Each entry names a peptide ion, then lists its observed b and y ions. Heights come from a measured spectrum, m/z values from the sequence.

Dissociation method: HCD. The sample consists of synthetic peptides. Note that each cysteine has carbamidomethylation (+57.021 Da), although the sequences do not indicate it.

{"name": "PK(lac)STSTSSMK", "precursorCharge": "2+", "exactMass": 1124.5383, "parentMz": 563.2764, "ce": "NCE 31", "peak_list": [[147.113, 46, "y1+"], [277.136, 2, "y5++"], [278.153, 14, "y2+"], [298.176, 65, "b2+"], [365.185, 13, "y3+"], [385.208, 15, "b3+"], [452.217, 11, "y4+"], [486.256, 2, "b4+"], [514.750, 7, "y9++"], [553.265, 3, "y5+"], [573.288, 4, "b5+"], [640.297, 7, "y6+"], [674.336, 2, "b6+"], [741.345, 19, "y7+"], [761.368, 2, "b7+"], [828.377, 100, "y8+"], [848.400, 2, "b8+"], [979.440, 1, "b9+"], [1028.493, 40, "y9+"]]}

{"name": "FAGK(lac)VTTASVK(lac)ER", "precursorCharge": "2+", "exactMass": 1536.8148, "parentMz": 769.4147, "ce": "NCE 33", "peak_list": [[175.119, 9, "y1+"], [219.113, 14, "b2+"], [276.134, 3, "b3+"], [304.162, 2, "y2+"], [476.250, 19, "b4+"], [504.278, 7, "y3+"], [575.319, 3, "b5+"], [603.346, 4, "y4+"], [690.378, 17, "y5+"], [761.415, 20, "y6+"], [862.463, 29, "y7+"], [963.511, 100, "y8+"], [1062.579, 68, "y9+"], [1262.695, 3, "y10+"], [1319.717, 13, "y11+"], [1390.754, 1, "y12+"]]}

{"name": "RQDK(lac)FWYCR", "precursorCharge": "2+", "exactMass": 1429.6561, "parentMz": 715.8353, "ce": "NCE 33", "peak_list": [[175.119, 77, "y1+"], [285.167, 11, "b2+"], [400.194, 100, "b3+"], [467.233, 7, "b6++"], [600.310, 17, "b4+"], [747.378, 40, "b5+"], [933.458, 48, "b6+"], [1096.521, 39, "b7+"]]}

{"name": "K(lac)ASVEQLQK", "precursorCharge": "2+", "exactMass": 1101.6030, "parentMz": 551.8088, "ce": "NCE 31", "peak_list": [[147.113, 44, "y1+"], [272.160, 69, "b2+"], [275.171, 15, "y2+"], [359.193, 33, "b3+"], [388.255, 4, "y3+"], [458.261, 27, "b4+"], [587.304, 75, "b5+"], [645.357, 28, "y5+"], [715.362, 14, "b6+"], [744.425, 7, "y6+"], [828.446, 2, "b7+"], [831.457, 100, "y7+"], [902.494, 25, "y8+"]]}

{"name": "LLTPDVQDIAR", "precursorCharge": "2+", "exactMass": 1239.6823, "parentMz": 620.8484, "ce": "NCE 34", "peak_list": [[175.119, 13, "y1+"], [227.175, 43, "b2+"], [246.156, 4, "y2+"], [328.223, 10, "b3+"], [351.201, 1, "y6++"], [359.240, 15, "y3+"], [457.241, 45, "y8++"], [474.267, 11, "y4+"], [507.764, 11, "y9++"], [602.326, 21, "y5+"], [701.394, 33, "y6+"], [816.421, 32, "y7+"], [913.474, 100, "y8+"], [1014.521, 31, "y9+"], [1127.605, 2, "y10+"]]}

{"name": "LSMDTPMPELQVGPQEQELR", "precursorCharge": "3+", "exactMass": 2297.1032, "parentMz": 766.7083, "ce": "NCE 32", "peak_list": [[175.119, 17, "y1+"], [201.123, 23, "b2+"], [209.126, 1, "y3++"], [273.156, 1, "y4++"], [288.203, 14, "y2+"], [332.164, 1, "b3+"], [401.706, 1, "y6++"], [417.246, 3, "y3+"], [447.191, 4, "b4+"], [450.233, 47, "y7++"], [478.743, 5, "y8++"], [528.278, 7, "y9++"], [545.304, 9, "y4+"], [548.238, 9, "b5+"], [592.307, 1, "y10++"], [645.291, 5, "b6+"], [648.849, 1, "y11++"], [674.347, 22, "y5+"], [713.370, 1, "y12++"], [761.897, 6, "y13++"], [776.332, 12, "b7+"], [802.405, 9, "y6+"], [827.417, 9, "y14++"], [875.943, 4, "y15++"], [899.458, 38, "y7+"], [926.467, 1, "y16++"], [956.480, 100, "y8+"], [1002.427, 15, "b9+"], [1055.548, 31, "y9+"], [1115.511, 1, "b10+"], [1183.607, 10, "y10+"], [1243.570, 3, "b11+"], [1296.691, 5, "y11+"], [1342.638, 1, "b12+"], [1522.786, 2, "y13+"]]}

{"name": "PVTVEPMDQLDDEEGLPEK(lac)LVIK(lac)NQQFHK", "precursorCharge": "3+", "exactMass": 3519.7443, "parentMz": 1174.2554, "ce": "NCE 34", "peak_list": [[147.113, 12, "y1+"], [197.128, 49, "b2+"], [284.172, 29, "y2+"], [298.176, 84, "b3+"], [397.245, 30, "b4+"], [431.240, 25, "y3+"], [526.287, 71, "b5+"], [557.804, 9, "y8++"], [559.299, 17, "y4+"], [687.357, 10, "y5+"], [754.380, 6, "b7+"], [801.400, 60, "y6+"], [869.407, 14, "b8+"], [876.986, 27, "y13++"], [997.466, 15, "b9+"], [1001.516, 90, "y7+"], [1110.550, 9, "b10+"], [1114.600, 100, "y8+"], [1213.669, 80, "y9+"], [1225.577, 13, "b11+"], [1326.753, 47, "y10+"], [1340.604, 7, "b12+"], [1417.704, 7, "b24++"], [1469.646, 9, "b13+"], [1526.869, 14, "y11+"], [1655.710, 10, "b15+"], [1752.964, 86, "y13+"]]}

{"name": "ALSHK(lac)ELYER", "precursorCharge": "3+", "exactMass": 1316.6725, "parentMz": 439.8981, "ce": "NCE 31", "peak_list": [[175.119, 31, "y1+"], [185.128, 20, "b2+"], [205.113, 1, "b4++"], [234.116, 5, "y3++"], [272.160, 2, "b3+"], [304.162, 16, "y2+"], [305.171, 4, "b5++"], [369.693, 3, "b6++"], [409.219, 2, "b4+"], [455.237, 1, "y6++"], [467.225, 42, "y3+"], [523.767, 39, "y7++"], [567.283, 100, "y8++"], [580.309, 26, "y4+"], [609.336, 3, "b5+"], [623.825, 18, "y9++"], [709.352, 32, "y5+"], [738.378, 11, "b6+"], [851.462, 2, "b7+"], [909.468, 50, "y6+"], [1046.526, 2, "y7+"], [1133.559, 1, "y8+"]]}

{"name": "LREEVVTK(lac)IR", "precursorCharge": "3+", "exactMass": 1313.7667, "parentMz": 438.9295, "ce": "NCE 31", "peak_list": [[135.600, 1, "b2++"], [144.605, 1, "y2++"], [175.119, 40, "y1+"], [244.663, 1, "y3++"], [264.642, 5, "b4++"], [270.192, 2, "b2+"], [288.203, 49, "y2+"], [295.187, 9, "y4++"], [314.177, 2, "b5++"], [344.721, 3, "y5++"], [399.235, 5, "b3+"], [414.235, 2, "b7++"], [488.319, 34, "y3+"], [514.293, 2, "b8++"], [528.278, 51, "b4+"], [589.367, 100, "y4+"], [601.349, 2, "y9++"], [627.346, 58, "b5+"], [688.435, 17, "y5+"], [726.414, 11, "b6+"], [787.504, 1, "y6+"], [827.462, 2, "b7+"], [1027.578, 1, "b8+"]]}

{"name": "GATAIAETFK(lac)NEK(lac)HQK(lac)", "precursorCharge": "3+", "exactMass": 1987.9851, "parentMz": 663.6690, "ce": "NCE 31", "peak_list": [[110.071, 23, "y1++"], [129.066, 25, "b2+"], [219.134, 24, "y1+"], [230.114, 47, "b3+"], [301.151, 51, "b4+"], [342.687, 1, "y4++"], [347.193, 19, "y2+"], [407.209, 3, "y5++"], [414.235, 15, "b5+"], [464.230, 4, "y6++"], [484.251, 64, "y3+"], [564.288, 21, "y7++"], [614.314, 8, "b7+"], [637.822, 7, "y8++"], [653.320, 1, "b12++"], [684.367, 43, "y4+"], [688.346, 9, "y9++"], [715.362, 4, "b8+"], [752.868, 4, "y10++"], [753.378, 3, "b13++"], [788.386, 6, "y11++"], [813.410, 26, "y5+"], [844.928, 2, "y12++"], [862.430, 4, "b9+"], [927.453, 100, "y6+"], [1062.547, 2, "b10+"], [1127.569, 37, "y7+"], [1274.638, 16, "y8+"], [1305.632, 1, "b12+"], [1375.685, 8, "y9+"], [1504.728, 2, "y10+"], [1505.748, 2, "b13+"], [1642.807, 1, "b14+"]]}

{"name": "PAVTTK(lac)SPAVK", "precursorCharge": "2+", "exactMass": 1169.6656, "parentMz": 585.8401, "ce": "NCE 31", "peak_list": [[147.113, 23, "y1+"], [169.097, 100, "b2+"], [246.181, 6, "y2+"], [268.166, 32, "b3+"], [317.218, 1, "y3+"], [369.213, 14, "b4+"], [379.208, 6, "b7++"], [401.737, 2, "y7++"], [414.271, 22, "y4+"], [427.735, 1, "b8++"], [470.261, 6, "b5+"], [501.303, 11, "y5+"], [537.314, 1, "y10++"], [701.419, 10, "y6+"], [757.409, 6, "b7+"], [802.467, 22, "y7+"], [903.515, 48, "y8+"], [925.499, 4, "b9+"], [1002.583, 26, "y9+"], [1024.567, 2, "b10+"], [1073.620, 20, "y10+"]]}